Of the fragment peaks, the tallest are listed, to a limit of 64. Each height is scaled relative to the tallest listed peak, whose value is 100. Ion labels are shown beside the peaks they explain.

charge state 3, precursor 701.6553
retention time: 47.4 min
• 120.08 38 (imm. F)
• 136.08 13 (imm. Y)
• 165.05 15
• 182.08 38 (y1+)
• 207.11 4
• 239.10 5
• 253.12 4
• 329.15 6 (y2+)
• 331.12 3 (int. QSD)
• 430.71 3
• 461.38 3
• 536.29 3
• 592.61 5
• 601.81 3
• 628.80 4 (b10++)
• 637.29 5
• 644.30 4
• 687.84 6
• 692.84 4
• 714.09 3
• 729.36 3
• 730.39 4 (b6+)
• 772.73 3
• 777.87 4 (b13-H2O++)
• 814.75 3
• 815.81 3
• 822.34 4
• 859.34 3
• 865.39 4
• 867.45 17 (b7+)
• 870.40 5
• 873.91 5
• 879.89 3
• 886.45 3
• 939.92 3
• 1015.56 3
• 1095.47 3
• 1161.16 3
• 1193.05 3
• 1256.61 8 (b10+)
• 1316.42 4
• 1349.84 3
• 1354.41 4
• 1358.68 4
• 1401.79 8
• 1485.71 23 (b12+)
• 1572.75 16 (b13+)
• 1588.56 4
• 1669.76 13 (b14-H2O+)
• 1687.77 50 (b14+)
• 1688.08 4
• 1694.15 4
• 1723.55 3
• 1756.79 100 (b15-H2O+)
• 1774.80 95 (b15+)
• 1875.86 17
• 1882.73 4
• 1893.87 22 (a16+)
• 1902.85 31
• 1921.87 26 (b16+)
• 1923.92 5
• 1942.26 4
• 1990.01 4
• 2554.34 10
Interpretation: ISEMIRHPYETQSDSFY
Chance of being right: 99%
Monoisotopic mass: 2101.9415 Da
Mass error: +1.2 ppm
Share of listed intensity explained: 67%
Backbone bonds with an ion: 8 of 16
From protein: Protein unc-119 homolog A (UNC119, Q13432)

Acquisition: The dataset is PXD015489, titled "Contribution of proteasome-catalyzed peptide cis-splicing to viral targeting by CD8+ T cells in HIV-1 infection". Species of origin: Homo sapiens. Recorded for this sample: strain: C8166; material: T cell line cells; treatment: HIV-1 IIIB infection; extract: HLA class I-bound peptides (W6/32 immunoprecipitation). The analysis was done without digesting the sample with a protease. The mass spectrometer was Orbitrap Fusion Lumos.